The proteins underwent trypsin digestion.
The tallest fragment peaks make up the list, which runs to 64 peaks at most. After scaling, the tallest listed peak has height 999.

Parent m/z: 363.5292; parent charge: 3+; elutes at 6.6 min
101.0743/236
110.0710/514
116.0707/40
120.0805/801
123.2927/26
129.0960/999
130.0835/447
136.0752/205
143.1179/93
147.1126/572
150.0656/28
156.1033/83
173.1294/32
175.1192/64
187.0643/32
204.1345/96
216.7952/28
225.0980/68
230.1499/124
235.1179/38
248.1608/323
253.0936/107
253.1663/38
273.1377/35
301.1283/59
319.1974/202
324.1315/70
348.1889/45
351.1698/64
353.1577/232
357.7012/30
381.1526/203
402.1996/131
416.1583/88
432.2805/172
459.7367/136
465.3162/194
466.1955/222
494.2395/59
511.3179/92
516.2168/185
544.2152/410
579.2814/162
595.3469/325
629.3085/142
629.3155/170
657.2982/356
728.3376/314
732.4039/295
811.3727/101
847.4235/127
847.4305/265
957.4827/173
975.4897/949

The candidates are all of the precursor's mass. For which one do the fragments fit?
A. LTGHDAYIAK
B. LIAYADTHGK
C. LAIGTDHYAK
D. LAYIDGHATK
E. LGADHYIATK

LGADHYIATK (E). Matched b and y fragment ions: 2 for A, 3 for B, 2 for C, 5 for D and 11 for E.

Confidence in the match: confident
Peak labels: 147.1126 [y1]; 248.1608 [y2]; 319.1974 [y3]; 432.2805 [y4]; 595.3469 [y5]; 732.4039 [y6]; 847.4305 [y7]; 459.7367 [y8++]; 975.4897 [y9]; 494.2395 [b5]; 657.2982 [b6]; 230.1499 [y2-H2O]; 116.0707 [y2-NH3++]; 357.7012 [y6-H2O++]; 957.4827 [y9-H2O]; 143.1179 [a2]; 629.3085 [a6]; 225.0980 [internal DH-CO]; 253.0936 [internal DH]; 301.1283 [internal HY]; 324.1315 [internal ADH]; 348.1889 [internal YIA]; 381.1526 [internal GADH]; 416.1583 [internal DHY]; 110.0710 [imm H]; 136.0752 [imm Y]